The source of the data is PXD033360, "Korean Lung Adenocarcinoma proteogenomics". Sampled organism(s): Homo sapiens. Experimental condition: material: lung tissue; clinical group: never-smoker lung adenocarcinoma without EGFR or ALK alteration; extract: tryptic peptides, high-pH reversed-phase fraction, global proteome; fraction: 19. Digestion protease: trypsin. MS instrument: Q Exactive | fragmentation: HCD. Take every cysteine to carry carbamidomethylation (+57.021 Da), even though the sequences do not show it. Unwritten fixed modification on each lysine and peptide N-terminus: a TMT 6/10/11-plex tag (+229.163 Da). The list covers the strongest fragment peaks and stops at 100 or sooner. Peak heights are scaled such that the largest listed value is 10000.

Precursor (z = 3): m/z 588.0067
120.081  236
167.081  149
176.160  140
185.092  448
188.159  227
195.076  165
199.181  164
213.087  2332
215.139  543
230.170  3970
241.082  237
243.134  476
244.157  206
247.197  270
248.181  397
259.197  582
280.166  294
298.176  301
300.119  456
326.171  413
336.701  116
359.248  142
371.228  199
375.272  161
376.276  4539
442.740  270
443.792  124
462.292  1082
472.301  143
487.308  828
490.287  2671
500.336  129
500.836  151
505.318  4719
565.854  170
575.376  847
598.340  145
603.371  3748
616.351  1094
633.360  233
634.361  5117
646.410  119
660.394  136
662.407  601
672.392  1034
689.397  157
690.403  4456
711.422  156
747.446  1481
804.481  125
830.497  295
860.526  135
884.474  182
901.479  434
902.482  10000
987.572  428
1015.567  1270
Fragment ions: 376.276 y1 +K | 505.318 y2 +E | 634.361 y3 +E | 747.446 y4 +L | 860.526 y5 +I | 490.287 b2 +PY | 603.371 b3 +L | 690.403 b4 +S | 902.482 b6 +PD | 1015.567 b7 +I | 359.248 y1-NH3 | 487.308 y2-H2O | 244.157 y2-H2O(2+) | 616.351 y3-H2O | 672.392 b4-H2O | 884.474 b6-H2O | 462.292 a2 | 575.376 a3 | 662.407 a4 | 987.572 a7 | 167.081 internal-SP-H2O | 185.092 internal-SP | 213.087 internal-PD | 215.139 internal-LE-CO | 243.134 internal-LE | 280.166 internal-LSP-H2O | 298.176 internal-LSP | 300.119 internal-SPD | 326.171 internal-PDI | 230.170 whole tag
Proposed sequence: PYLSPDILEEK
How sure: almost certain
Modified residues: only the fixed ones; Monoisotopic mass: 1760.9966 Da; Precursor error: +0.9 ppm; Matched intensity: 90%; Order taken from the database: P1-Y2, P5-D6